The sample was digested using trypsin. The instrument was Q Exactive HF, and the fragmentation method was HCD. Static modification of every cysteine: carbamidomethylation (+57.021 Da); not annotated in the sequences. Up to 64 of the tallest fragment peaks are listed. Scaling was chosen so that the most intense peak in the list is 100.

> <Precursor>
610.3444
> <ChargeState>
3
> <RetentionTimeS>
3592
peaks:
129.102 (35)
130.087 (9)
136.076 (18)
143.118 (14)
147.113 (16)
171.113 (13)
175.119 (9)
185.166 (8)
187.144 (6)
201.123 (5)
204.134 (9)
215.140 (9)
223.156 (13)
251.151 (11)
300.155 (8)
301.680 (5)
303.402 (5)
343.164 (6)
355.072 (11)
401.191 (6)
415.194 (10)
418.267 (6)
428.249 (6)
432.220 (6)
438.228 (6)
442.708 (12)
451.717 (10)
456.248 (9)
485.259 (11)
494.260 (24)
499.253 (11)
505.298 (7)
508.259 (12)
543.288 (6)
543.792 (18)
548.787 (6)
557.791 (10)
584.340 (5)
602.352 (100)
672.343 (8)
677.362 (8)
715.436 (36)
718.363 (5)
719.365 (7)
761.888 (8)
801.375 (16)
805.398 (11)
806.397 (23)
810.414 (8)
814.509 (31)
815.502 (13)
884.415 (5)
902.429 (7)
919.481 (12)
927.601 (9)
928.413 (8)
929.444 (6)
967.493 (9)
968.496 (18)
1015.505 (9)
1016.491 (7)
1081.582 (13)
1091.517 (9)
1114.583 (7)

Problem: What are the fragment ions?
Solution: [(147.113, "y1"), (418.267, "y4"), (505.298, "y5"), (602.352, "y6"), (301.680, "y6++"), (715.436, "y7"), (814.509, "y8"), (927.601, "y9"), (415.194, "b3"), (543.288, "b4"), (672.343, "b5"), (801.375, "b6"), (401.191, "b6++"), (902.429, "b7"), (451.717, "b7++"), (1015.505, "b8"), (508.259, "b8++"), (1114.583, "b9"), (557.791, "b9++"), (129.102, "y1-H2O"), (130.087, "y1-NH3"), (201.123, "y4-NH3++"), (584.340, "y6-H2O"), (884.415, "b7-H2O"), (442.708, "b7-H2O++"), (499.253, "b8-H2O++"), (548.787, "b9-H2O++"), (143.118, "int(GI-CO)"), (171.113, "int(GI)"), (187.144, "int(TL-CO)"), (215.140, "int(TL)"), (343.164, "int(PSTG)"), (456.248, "int(PSTGI)")]

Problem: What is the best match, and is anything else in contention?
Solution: REEKEETLVIPSTGIK (99%)

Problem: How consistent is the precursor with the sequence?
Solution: The m/z should be 610.3387 in theory, so the error is +9.4 ppm.